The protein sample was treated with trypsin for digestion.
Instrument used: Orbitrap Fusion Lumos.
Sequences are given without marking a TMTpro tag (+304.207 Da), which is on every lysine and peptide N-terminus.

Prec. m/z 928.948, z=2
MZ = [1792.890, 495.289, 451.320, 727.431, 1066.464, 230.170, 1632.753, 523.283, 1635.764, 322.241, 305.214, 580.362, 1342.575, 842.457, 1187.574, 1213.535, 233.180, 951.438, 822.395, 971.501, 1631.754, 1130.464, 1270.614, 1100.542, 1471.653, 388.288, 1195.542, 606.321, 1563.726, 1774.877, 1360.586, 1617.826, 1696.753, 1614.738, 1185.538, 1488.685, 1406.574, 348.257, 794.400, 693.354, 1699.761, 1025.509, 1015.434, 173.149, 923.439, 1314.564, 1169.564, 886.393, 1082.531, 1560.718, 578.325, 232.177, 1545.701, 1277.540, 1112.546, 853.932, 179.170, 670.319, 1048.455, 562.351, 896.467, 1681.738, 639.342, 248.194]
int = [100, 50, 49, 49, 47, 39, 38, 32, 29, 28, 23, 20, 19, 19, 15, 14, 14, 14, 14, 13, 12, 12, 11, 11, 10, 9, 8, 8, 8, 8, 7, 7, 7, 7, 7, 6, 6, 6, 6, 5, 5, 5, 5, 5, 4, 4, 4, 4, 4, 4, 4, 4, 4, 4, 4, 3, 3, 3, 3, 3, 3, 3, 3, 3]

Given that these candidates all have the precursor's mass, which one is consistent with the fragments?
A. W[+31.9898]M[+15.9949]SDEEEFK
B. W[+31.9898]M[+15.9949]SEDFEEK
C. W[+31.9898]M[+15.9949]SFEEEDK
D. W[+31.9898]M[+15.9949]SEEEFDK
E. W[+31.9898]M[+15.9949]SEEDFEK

E.

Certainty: fairly high
Labelled peaks:
  305.214 intact tag
  451.320 y1
  495.289 a1
  523.283 b1
  562.351 y2-H2O
  580.362 y2
  606.321 b2-CH4SO
  670.319 b2
  693.354 b3-CH4SO
  727.431 y3
  822.395 b4-CH4SO
  842.457 y4
  886.393 b4
  951.438 b5-CH4SO
  971.501 y5
  1015.434 b5
  1066.464 b6-CH4SO
  1082.531 y6-H2O
  1100.542 y6
  1130.464 b6
  1169.564 y7-H2O
  1187.574 y7
  1213.535 b7-CH4SO
  1270.614 y8-CH4SO
  1277.540 b7
  1342.575 b8-CH4SO
  1406.574 b8